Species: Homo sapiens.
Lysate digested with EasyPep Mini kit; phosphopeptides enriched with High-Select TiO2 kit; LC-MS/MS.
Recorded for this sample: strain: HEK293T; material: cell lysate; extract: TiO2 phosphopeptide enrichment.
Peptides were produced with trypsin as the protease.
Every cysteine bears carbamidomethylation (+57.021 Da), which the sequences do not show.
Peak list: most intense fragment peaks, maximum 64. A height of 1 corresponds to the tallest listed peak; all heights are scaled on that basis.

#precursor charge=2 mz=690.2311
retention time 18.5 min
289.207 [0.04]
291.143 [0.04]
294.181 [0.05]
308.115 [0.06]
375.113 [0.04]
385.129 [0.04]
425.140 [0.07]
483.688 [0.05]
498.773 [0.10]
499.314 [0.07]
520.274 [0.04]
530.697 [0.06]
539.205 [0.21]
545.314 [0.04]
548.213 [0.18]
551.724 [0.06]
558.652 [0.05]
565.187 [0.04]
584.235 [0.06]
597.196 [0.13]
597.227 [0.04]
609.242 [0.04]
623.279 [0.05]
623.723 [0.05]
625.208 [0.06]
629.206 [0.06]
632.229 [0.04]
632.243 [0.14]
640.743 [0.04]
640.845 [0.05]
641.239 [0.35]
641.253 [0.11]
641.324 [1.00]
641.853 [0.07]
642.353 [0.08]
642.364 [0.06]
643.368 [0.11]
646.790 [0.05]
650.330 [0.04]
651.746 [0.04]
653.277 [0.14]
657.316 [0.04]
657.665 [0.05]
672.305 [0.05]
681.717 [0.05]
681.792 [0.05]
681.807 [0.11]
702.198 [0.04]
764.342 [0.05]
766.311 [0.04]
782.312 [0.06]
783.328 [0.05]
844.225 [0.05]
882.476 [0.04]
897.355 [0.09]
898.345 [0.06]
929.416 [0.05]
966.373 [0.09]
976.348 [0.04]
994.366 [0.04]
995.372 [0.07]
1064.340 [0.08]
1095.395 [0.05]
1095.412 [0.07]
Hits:
1. DAES[Phospho]DEDEDFK (confidence 99%)
Error: +1.9 ppm
Explained intensity: 28%
Protein's organism: Homo sapiens
Precursor neutral mass: 1378.448 Da
Specificity: one end was not made by the enzyme
Order not shown by the fragments: D1-A2, D7-D9, F10-K11
Peaks accounted for: y2 at 294.18, b4-H3PO4 at 385.13, y8-H3PO4(2+) at 483.69, y9-H3PO4(2+) at 548.21, y9(2+) at 597.20, y10-H2O(2+) at 623.72, b6-H3PO4 at 629.21, prec-H3PO4(2+) at 641.24, y5 at 653.28, prec-NH3(2+) at 681.72, y6 at 782.31, y7 at 897.36, y8-H3PO4 at 966.37, y8 at 1064.34, y9-H3PO4 at 1095.41